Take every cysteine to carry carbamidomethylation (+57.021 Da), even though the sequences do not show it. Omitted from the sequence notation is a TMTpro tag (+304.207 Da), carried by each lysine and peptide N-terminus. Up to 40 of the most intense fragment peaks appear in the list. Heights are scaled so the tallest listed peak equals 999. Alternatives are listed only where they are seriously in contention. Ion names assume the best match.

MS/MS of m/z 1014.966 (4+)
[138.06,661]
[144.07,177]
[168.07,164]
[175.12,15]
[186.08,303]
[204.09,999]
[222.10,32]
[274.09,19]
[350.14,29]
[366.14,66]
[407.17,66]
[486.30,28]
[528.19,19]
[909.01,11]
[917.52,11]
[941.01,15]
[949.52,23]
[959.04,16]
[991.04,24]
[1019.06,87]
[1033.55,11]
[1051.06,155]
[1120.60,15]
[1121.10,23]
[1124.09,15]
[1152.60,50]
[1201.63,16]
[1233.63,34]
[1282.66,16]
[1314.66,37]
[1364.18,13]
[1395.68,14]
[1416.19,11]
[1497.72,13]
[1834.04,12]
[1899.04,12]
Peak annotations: 175.12 is y1, 486.30 is y4, 1152.60 is b8, 1282.66 is b9-NH3, 138.06 is ox HexNAc fragment, 144.07 is ox HexNAc fragment, 168.07 is ox HexNAc-2H2O, 186.08 is ox HexNAc-H2O, 204.09 is ox HexNAc, 366.14 is ox HexHexNAc, 528.19 is ox Hex2HexNAc, 949.52 is Y0 2+, 1051.06 is Y1 2+, 1124.09 is Y1+Fuc 2+, 1233.63 is Y3 2+, 1314.66 is Y4 2+, 1395.68 is Y5 2+
Shortlist:
1) M[Oxidation]IENGSLSFLPTLR with an N-glycan of about 2159 Da, composition not settled (0.90)

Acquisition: Source organism: Homo sapiens. Sample conditions: material: aortic valve leaflet; extract: guanidine HCl extract, glycopeptide enriched (HILIC-Z); multiplexed groups: control valve, noncalcified and calcified regions of diseased valve, pooled reference. The proteins had been digested by trypsin. MS instrument: Orbitrap Ascend | fragmentation: HCD.